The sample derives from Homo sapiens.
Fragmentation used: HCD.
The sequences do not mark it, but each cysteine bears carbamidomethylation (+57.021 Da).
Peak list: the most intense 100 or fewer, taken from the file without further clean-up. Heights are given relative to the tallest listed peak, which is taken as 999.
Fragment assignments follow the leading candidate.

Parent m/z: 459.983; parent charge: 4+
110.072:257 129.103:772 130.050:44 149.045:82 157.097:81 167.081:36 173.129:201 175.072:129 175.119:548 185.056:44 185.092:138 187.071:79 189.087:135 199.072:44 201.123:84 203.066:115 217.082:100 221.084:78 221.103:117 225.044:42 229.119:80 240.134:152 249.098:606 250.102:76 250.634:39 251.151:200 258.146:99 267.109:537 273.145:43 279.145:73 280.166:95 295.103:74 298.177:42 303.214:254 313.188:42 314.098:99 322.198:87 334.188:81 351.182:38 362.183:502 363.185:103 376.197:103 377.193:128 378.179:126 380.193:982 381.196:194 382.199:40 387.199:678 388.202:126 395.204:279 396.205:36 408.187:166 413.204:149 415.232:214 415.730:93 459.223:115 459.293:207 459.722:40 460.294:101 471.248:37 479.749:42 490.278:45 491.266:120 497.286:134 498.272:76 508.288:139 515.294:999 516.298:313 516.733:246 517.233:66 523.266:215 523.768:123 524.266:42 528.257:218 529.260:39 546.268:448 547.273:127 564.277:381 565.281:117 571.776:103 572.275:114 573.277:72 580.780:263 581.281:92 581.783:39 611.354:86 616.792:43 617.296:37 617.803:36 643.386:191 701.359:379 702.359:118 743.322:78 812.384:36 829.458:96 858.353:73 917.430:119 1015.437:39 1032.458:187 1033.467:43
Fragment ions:
- imm H, 110.07
- y1, 175.12
- b2-H2O, 240.13
- b2, 258.15
- LPS-H2O internal, 280.17
- LPS internal, 298.18
- y6^2, 351.18
- EHL-H2O internal, 362.18
- EHL-H2O internal iso1, 363.19
- b3-H2O, 377.19
- b3-NH3, 378.18
- EHL internal, 380.19
- EHL internal iso1, 381.20
- EHL internal iso2, 382.20
- y3, 387.20
- y3 iso1, 388.20
- b3, 395.20
- b3 iso1, 396.21
- PSID internal, 413.20
- b4-H2O, 490.28
- b4-NH3, 491.27
- y4-H2O, 497.29
- y4-NH3, 498.27
- b4, 508.29
- y4, 515.29
- y4 iso1, 516.30
- y9^2, 516.73
- y9^2 iso1, 517.23
- y11^2, 616.79
- y11^2 iso1, 617.30
- y11^2 iso2, 617.80
- y6, 701.36
- y6 iso1, 702.36
- y7-H2O, 812.38
- y8, 917.43
- y9-NH3, 1015.44
- y9, 1032.46
- y9 iso1, 1033.47
Leading candidate: KEHLPSIDSEGEKPDR 99%
Share of listed intensity explained: 47%; Cleavages seen: 10 of 15; Species: Homo sapiens